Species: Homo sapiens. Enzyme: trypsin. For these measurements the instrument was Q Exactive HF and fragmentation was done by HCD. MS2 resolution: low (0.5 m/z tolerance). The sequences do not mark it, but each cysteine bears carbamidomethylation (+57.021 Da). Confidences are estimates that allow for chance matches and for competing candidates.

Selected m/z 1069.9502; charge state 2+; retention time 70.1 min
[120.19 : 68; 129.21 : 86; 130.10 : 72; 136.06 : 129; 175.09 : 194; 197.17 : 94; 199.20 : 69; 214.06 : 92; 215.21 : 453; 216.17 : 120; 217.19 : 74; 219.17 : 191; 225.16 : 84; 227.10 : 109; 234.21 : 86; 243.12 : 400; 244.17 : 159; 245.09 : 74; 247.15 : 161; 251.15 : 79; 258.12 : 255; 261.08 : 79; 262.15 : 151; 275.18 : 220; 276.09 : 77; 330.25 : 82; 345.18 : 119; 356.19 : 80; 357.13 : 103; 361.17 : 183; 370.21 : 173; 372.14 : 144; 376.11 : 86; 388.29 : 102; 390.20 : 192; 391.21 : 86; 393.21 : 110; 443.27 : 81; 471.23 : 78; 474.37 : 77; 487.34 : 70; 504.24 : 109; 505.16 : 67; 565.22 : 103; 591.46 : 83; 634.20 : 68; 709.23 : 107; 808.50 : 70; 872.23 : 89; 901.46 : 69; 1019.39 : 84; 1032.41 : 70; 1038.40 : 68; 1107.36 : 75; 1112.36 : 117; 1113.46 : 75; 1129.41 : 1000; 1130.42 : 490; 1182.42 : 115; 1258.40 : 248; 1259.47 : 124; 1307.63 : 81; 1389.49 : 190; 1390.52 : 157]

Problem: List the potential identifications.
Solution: EIFVNFMEPCYGSCTER - 99%

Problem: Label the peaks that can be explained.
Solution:
* 1129.41 = y9
* 1130.42 = y9+i
* 215.21 = a2
* 243.12 = b2
* 1258.40 = y10
* 175.09 = y1
* 390.20 = b3
* 1389.49 = y11
* 1390.52 = y11+i
* 372.14 = b3-18
* 136.06 = immonium Y
* 1259.47 = y10+i
* 1112.36 = y9-17
* 709.23 = y6
* 565.22 = y4
* 872.23 = y7
* 225.16 = b2-18
* 471.23 = b4-18
* 1113.46 = y9-17+i
* 1107.36 = b9
* 1032.41 = y8
* 120.19 = immonium F
* 634.20 = y5-18